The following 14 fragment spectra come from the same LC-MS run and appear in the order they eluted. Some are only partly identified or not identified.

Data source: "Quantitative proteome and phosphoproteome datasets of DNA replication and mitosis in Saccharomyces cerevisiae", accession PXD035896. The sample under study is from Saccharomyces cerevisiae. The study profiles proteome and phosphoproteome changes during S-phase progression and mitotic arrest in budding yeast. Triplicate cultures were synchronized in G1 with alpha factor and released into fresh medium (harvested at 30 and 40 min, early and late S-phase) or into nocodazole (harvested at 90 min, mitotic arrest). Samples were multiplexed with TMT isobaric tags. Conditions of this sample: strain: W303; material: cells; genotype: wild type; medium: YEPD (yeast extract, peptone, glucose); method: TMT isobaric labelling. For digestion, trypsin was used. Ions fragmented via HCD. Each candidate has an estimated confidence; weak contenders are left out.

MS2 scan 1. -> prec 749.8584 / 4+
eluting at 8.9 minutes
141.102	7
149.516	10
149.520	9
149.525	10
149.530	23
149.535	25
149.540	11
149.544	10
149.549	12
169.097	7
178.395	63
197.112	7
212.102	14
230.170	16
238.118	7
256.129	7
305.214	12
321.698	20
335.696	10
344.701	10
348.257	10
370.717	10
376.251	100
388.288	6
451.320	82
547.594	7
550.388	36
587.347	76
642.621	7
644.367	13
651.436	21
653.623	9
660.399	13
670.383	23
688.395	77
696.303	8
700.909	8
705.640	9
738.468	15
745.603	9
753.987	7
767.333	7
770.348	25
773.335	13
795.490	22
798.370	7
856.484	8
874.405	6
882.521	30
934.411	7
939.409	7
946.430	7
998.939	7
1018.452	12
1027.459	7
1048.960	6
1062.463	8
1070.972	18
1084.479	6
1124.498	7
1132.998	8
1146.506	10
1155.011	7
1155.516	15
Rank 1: [+304.2071]-APNTPASGANGDGSMSQTQSGSTVK[+304.2071] with a calcium ion in place of two protons (+37.947 Da) (unlocalised) - highly likely, 90%
Protein: Protease 1 (P15636)
Observed mass: 2995.404 Da
Fragment annotation:
141.10 internal-PA-CO
169.10 internal-PA
212.10 internal-PN
238.12 internal-PAS-H2O
256.13 internal-PAS
305.21 cleaved tag
348.26 a1
376.25 b1
451.32 y1
550.39 y2
587.35 b3
651.44 y3
660.40 a4
670.38 b4-H2O
688.40 b4
738.47 y4
745.60 parent-NH3++++
795.49 y5
856.48 b6
882.52 y6
998.94 y17++
1018.45 y18-H2O++
1027.46 y18++
1062.46 y19-NH3++
1070.97 y19++
1146.51 y21-NH3++
1155.01 y21++
1155.52 y21++ iso1

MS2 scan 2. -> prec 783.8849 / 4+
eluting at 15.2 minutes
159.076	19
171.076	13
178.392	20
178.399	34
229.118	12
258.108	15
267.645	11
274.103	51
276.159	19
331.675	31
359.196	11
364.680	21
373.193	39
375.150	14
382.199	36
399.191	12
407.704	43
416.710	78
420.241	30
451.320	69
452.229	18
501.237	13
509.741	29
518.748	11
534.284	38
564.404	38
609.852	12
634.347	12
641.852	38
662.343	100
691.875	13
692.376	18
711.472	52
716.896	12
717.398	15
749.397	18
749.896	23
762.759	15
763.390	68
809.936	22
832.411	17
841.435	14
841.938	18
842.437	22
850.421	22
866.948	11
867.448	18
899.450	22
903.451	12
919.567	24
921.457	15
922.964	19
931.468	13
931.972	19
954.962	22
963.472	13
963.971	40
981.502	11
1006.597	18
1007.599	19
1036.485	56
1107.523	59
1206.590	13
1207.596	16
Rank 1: [+304.2071]-DNQTSADAVEDGQNTGAM[+15.9949]SHAFIK[+304.2071] picked at isotope +1 - highly likely, 95%
Protein: Metacaspase-1 (MCA1, Q08601)
Observed mass: 3131.510 Da (M+1 peak)
Fragment annotation:
159.08 internal-SA
229.12 internal-VE
258.11 internal-ADA
274.10 internal-SAD
375.15 internal-TSAD
420.24 b1
451.32 y1
534.28 b2
564.40 y2
634.35 a3
662.34 b3
691.88 y10++
692.38 y10++ iso1
711.47 y3
763.39 b4
832.41 b5-H2O
841.44 y13++
841.94 y13++ iso1
842.44 y13++ iso2
850.42 b5
903.45 b6-H2O
919.57 y5
921.46 b6
931.47 y15-CH4SO++
931.97 y15-CH4SO++ iso1
954.96 y15-NH3++
963.47 y15++
963.97 y15++ iso1
1006.60 y6
1007.60 y6 iso1
1036.49 b7
1107.52 b8
1206.59 b9
1207.60 b9 iso1

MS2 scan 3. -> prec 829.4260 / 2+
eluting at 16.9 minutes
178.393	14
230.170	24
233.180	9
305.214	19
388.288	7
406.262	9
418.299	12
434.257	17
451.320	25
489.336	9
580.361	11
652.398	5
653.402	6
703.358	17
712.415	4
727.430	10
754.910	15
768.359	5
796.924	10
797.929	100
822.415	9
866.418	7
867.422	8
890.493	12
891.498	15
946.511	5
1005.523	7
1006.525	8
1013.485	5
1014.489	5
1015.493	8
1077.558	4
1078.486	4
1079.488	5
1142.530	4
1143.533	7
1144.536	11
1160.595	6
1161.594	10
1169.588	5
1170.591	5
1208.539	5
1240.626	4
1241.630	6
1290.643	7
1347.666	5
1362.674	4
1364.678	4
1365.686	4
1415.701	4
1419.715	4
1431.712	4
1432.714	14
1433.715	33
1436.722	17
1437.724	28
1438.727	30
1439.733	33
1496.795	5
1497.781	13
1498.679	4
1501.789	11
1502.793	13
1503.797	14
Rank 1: [+304.2071]-EM[+15.9949]ADYFEK[+304.2071] picked at isotope +1 - highly likely, 90%
Protein: RNA annealing protein YRA1 (YRA1, Q12159)
Observed mass: 1656.837 Da (M+1 peak)
Fragment annotation:
305.21 cleaved tag
406.26 a1
434.26 b1
451.32 y1
580.36 y2
703.36 b4-CH4SO
727.43 y3
796.92 parent-CH4SO++
866.42 b5-CH4SO
867.42 b5-CH4SO iso1
890.49 y4
891.50 y4 iso1
1005.52 y5
1006.53 y5 iso1
1013.49 b6-CH4SO
1014.49 b6-CH4SO iso1
1142.53 b7-CH4SO
1143.53 b7-CH4SO iso1

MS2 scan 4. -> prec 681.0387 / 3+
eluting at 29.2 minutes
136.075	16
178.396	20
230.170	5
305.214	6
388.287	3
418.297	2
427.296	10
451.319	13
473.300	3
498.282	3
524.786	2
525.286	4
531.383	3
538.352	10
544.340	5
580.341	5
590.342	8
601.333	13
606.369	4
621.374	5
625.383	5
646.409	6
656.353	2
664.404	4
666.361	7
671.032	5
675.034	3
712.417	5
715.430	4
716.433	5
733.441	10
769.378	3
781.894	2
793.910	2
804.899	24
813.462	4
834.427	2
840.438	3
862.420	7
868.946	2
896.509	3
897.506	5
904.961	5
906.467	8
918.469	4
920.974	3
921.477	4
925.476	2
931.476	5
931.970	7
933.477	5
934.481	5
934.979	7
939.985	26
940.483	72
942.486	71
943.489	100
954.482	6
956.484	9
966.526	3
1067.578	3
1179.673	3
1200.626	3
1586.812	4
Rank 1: [+304.2071]-LLDSYSTAATSSSK[+304.2071] picked at isotope +2 - highly likely, 90%
Protein: Pre-mRNA polyadenylation factor FIP1 (FIP1, P45976)
Observed mass: 2040.094 Da (M+2 peak)
Fragment annotation:
136.08 imm. Y
305.21 cleaved tag
418.30 b1
451.32 y1
531.38 b2
538.35 y2
625.38 y3
646.41 b3
712.42 y4
715.43 b4-H2O
716.43 b4-H2O iso1
733.44 b4
813.46 y5
896.51 b5
897.51 b5 iso1

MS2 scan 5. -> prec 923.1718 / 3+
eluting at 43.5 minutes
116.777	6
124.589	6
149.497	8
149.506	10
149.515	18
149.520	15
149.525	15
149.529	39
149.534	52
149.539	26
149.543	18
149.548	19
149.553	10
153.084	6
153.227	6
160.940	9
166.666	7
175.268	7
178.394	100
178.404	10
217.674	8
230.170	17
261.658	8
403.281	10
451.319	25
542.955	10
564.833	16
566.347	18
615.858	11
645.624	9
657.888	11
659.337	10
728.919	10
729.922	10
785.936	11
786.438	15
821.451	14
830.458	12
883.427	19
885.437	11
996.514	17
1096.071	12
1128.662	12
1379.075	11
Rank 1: [+304.2071]-K[+304.2071]FEDTLNNSLLSDDDK[+304.2071] picked at isotope +1 - highly likely, 90%
Protein: MICOS complex subunit MIC19 (MIC19, P43594)
Observed mass: 2766.494 Da (M+1 peak)
Fragment annotation:
451.32 y1
564.83 b4++
566.35 y2
728.92 b7++
785.94 b8++
786.44 b8++ iso1
883.43 y5
996.51 y6
1128.66 b4

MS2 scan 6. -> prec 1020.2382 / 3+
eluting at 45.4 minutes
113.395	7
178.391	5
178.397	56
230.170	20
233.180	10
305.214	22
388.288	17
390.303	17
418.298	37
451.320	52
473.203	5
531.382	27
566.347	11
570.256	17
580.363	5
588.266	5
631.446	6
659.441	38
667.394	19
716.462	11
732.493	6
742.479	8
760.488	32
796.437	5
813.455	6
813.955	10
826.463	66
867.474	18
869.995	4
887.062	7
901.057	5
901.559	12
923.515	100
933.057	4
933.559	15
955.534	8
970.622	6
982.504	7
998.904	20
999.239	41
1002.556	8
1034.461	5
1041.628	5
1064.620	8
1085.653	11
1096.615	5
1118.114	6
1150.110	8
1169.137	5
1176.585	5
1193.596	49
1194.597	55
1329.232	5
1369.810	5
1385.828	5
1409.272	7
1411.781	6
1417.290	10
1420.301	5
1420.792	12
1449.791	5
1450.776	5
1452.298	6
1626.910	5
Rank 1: [+304.2071]-LLQTPIDM[+15.9949]SLK[+304.2071]PNDAESEK[+304.2071] picked at isotope +1 - almost certain, 99%
Protein: Pyruvate decarboxylase isozyme 1 (PDC1, P06169)
Observed mass: 3057.693 Da (M+1 peak)
Fragment annotation:
305.21 cleaved tag
390.30 a1
418.30 b1
451.32 y1
473.20 internal-PIDM[+15.9949]
531.38 b2
580.36 y2
631.45 a3
659.44 b3
667.39 y3
732.49 a4
742.48 b4-H2O
760.49 b4
796.44 y4
813.46 y9++
813.96 y9++ iso1
867.47 y5
870.00 y10++
933.06 b11++
933.56 b11++ iso1
970.62 b6
982.50 y6
1085.65 b7
1193.60 y8
1194.60 y8 iso1

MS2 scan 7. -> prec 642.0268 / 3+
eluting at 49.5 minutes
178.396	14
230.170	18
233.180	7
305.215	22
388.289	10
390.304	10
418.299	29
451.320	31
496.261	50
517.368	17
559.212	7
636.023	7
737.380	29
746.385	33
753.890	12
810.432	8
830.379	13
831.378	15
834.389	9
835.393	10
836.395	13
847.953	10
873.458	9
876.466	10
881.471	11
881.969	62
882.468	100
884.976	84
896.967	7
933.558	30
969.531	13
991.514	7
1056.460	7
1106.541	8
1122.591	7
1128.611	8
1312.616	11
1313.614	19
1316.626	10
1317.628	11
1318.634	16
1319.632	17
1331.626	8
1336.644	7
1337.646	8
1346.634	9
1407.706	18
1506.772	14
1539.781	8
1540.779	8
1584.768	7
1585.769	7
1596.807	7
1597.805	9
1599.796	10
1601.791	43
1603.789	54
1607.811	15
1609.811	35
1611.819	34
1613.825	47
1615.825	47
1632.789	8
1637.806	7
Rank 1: no peptide assigned
Observed mass: 1923.059 Da

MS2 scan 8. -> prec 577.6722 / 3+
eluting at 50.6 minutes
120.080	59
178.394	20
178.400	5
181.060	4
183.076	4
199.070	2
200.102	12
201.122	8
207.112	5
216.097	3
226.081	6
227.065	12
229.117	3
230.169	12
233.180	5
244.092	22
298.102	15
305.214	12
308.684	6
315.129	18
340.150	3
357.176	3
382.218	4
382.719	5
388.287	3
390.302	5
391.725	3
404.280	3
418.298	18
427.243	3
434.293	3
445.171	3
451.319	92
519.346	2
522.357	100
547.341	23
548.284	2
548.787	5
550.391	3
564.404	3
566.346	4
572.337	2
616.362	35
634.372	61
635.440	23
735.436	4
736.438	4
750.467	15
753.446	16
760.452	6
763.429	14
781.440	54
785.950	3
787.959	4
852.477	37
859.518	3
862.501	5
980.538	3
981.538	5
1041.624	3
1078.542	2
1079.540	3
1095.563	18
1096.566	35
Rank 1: [+304.2071]-LESFAQDLAK[+304.2071] picked at isotope +1 - almost certain, 99%
Protein: Acetyl-CoA carboxylase (ACC1, Q00955)
Observed mass: 1729.995 Da (M+1 peak)
Fragment annotation:
120.08 imm. F
200.10 internal-AQ
201.12 internal-DL-CO
216.10 internal-QD-CO
229.12 internal-DL
244.09 internal-QD
305.21 cleaved tag
315.13 internal-AQD
357.18 internal-QDL
390.30 a1
418.30 b1
434.29 y1-NH3
451.32 y1
519.35 a2
522.36 y2
547.34 b2
616.36 b3-H2O
634.37 b3
635.44 y3
750.47 y4
753.45 a4
763.43 b4-H2O
781.44 b4
852.48 b5
980.54 b6
981.54 b6 iso1
1078.54 b7-NH3
1079.54 b7-NH3 iso1
1095.56 b7
1096.57 b7 iso1

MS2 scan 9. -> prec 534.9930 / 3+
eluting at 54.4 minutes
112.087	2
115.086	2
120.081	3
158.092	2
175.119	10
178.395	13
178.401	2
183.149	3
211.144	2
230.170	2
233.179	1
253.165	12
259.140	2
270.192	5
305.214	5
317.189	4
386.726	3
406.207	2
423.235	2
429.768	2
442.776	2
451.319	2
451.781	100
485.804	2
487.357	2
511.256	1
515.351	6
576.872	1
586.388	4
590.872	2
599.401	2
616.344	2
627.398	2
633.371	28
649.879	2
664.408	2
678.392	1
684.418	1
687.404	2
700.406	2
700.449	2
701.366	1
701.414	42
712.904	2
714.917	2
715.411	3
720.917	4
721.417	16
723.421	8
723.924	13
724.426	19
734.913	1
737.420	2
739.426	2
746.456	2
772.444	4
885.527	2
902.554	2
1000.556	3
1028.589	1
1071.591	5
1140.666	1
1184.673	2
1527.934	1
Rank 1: [+304.2071]-PLADLRPLFTR - almost certain, 99%
Error: -0.4 ppm
Protein: Nucleoporin NUP2 (NUP2, P32499)
Observed mass: 1601.957 Da
Fragment annotation:
112.09 imm. R-NH3
120.08 imm. F
158.09 y1-NH3
175.12 y1
183.15 internal-PL-CO
211.14 internal-PL
259.14 y2-NH3
270.19 internal-LR
305.21 cleaved tag
317.19 y5++
386.73 y6-NH3++
406.21 y3-NH3
423.24 y3
442.78 y7-H2O++
451.78 y7++
485.80 b6++
487.36 a2
515.35 b2
586.39 b3
590.87 b8++
616.34 y5-NH3
633.37 y5
664.41 b9++
701.41 b4
772.44 y6-NH3
885.53 y7-NH3
902.55 y7
1000.56 y8-NH3
1071.59 y9-NH3
1184.67 y10-NH3

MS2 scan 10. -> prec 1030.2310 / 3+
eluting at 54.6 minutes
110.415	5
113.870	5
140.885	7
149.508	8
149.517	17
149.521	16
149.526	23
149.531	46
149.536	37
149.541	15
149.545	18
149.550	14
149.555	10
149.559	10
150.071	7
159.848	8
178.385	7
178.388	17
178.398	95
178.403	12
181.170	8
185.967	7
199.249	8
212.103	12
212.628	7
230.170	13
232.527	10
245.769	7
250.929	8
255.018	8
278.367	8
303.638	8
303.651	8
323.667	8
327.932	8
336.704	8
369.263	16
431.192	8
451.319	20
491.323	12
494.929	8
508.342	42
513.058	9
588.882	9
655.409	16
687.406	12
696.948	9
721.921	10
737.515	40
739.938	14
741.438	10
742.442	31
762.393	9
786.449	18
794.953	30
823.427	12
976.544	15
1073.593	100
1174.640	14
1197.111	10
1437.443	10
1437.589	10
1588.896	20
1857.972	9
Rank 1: [+304.2071]-K[+304.2071]PFSFGTSQPNNTPSFSFGK[+304.2071] picked at isotope +1 - almost certain, 98%
Protein: Nucleoporin NUP2 (NUP2, P32499)
Observed mass: 3087.671 Da (M+1 peak)
Fragment annotation:
369.26 b1++
451.32 y1
491.32 b3++
508.34 y2
655.41 y3
687.41 b7++
721.92 b8-H2O++
737.52 b1
742.44 y4
794.95 b9++
976.54 y6
1073.59 y7
1174.64 y8
1588.90 b9

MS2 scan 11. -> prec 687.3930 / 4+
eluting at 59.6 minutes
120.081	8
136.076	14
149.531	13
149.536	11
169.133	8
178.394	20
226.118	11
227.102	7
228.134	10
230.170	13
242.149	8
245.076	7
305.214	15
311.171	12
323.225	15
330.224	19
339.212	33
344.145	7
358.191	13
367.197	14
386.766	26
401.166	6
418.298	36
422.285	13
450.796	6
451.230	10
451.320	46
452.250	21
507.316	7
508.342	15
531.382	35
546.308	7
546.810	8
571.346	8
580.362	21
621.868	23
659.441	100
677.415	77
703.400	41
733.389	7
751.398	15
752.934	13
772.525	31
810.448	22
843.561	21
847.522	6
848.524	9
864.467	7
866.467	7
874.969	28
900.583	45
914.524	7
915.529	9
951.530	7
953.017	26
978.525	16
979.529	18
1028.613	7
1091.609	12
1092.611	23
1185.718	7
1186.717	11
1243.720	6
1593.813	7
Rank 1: [+304.2071]-M[+15.9949]PTTINIPVNSAPGALGLPEK[+304.2071] picked at isotope +2 - highly likely, 90%; alternatively [+304.2071]-M[+15.9949]PTTINIPVN[+0.9840]SAPGALGLPEK[+304.2071] picked at isotope +1 - less likely, 5%
A deamidated peptide is hard to tell from a heavier isotope of the unmodified one.
Protein: Thiosulfate sulfurtransferase RDL2, mitochondrial (RDL2, Q08742)
Observed mass: 2745.543 Da (M+2 peak)
Fragment annotation (top candidate):
226.12 internal-APG
242.15 internal-GAL
305.21 cleaved tag
311.17 internal-PVN
339.21 y3++
451.32 y1
452.25 b1
507.32 y7-H2O++
580.36 y2
677.42 y3
733.39 b4-H2O
751.40 b4
847.52 y5
848.52 y5 iso1
914.52 b6-CH4SO
915.53 b6-CH4SO iso1
978.53 b6
979.53 b6 iso1
1091.61 b7
1092.61 b7 iso1
1185.72 y9
1186.72 y9 iso1

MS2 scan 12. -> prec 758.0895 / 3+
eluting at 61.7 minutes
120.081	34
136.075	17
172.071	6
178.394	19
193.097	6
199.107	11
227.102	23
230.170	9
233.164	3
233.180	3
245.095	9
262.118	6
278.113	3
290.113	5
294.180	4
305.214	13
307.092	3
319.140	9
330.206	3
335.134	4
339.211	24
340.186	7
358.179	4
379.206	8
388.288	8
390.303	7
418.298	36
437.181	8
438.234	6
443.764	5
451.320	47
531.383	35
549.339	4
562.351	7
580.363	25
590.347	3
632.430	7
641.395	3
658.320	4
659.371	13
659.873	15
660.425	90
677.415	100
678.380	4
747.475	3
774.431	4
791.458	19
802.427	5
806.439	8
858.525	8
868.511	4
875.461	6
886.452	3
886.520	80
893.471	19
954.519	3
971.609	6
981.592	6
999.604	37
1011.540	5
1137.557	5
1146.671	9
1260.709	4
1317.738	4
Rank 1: [+304.2071]-LIEPELFNGYNPEK[+304.2071] picked at isotope +1 - almost certain, 99%
Protein: Fatty acid synthase subunit alpha (FAS2, P19097)
Observed mass: 2271.247 Da (M+1 peak)
Fragment annotation:
120.08 imm. F
136.08 imm. Y
172.07 internal-NG
199.11 internal-EP-CO
227.10 internal-EP
262.12 internal-FN
278.11 internal-YN
305.21 cleaved tag
319.14 internal-FNG
330.21 y3-H2O++
335.13 internal-NGY
339.21 y3++
340.19 internal-IEP
390.30 a1
418.30 b1
451.32 y1
531.38 b2
562.35 y2-H2O
580.36 y2
632.43 a3
658.32 internal-PELFNG
660.43 b3
677.42 y3
774.43 y4-NH3
791.46 y4
858.53 a5
868.51 b5-H2O
886.52 b5
954.52 y5
971.61 a6
981.59 b6-H2O
999.60 b6
1011.54 y6
1146.67 b7
1260.71 b8
1317.74 b9

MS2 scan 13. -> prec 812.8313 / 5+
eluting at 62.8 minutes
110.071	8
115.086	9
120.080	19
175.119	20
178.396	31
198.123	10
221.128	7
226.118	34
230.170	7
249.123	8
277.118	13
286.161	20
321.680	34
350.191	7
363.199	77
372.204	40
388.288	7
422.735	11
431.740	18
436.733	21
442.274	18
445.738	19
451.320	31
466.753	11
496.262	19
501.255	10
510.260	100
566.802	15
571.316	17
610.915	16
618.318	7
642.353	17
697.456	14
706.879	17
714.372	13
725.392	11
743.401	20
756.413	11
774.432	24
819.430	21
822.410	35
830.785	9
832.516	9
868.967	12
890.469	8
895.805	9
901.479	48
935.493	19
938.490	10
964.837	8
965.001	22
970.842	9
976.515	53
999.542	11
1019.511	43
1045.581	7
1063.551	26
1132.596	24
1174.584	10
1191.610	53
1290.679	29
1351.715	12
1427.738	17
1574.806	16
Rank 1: [+304.2071]-HEATFELPQPDK[+304.2071]EPGTVFHVQQLGFTLNDR picked at isotope +1 - almost certain, 99%
Protein: GrpE protein homolog, mitochondrial (MGE1, P38523)
Observed mass: 4059.120 Da (M+1 peak)
Fragment annotation:
110.07 imm. H
120.08 imm. F
175.12 y1
198.12 internal-PQ-CO
221.13 internal-TF-CO
226.12 internal-PQ
249.12 internal-TF
277.12 internal-FE
286.16 b2++
321.68 b3++
363.20 b4-H2O++
372.20 b4++
436.73 b5-H2O++
442.27 b1
445.74 b5++
501.26 b6-H2O++
510.26 b6++
566.80 b7++
571.32 b2
618.32 y5
642.35 b3
714.37 y12++
725.39 b4-H2O
743.40 b4
774.43 internal-PDK[+304.2071]E
822.41 y7
830.79 y19+++
890.47 b5
901.48 y21+++
935.49 y8
965.00 y17++
976.52 y23+++
999.54 internal-PQPDK[+304.2071]E
1019.51 b6
1063.55 y9
1132.60 b7
1174.58 y10-NH3
1191.61 y10
1290.68 y11
1351.72 y21++
1427.74 y12
1574.81 y13

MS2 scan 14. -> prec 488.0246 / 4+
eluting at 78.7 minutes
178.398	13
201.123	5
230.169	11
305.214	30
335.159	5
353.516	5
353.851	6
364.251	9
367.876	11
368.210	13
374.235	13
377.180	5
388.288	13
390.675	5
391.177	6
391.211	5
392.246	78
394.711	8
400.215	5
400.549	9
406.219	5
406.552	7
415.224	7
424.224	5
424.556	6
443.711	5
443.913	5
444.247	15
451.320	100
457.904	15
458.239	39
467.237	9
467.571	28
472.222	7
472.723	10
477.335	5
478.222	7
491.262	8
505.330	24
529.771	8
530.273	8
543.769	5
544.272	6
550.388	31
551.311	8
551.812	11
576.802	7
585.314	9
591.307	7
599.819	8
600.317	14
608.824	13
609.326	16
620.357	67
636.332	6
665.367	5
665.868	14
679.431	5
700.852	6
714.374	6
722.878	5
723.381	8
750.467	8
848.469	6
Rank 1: unknown
Observed mass: 1948.069 Da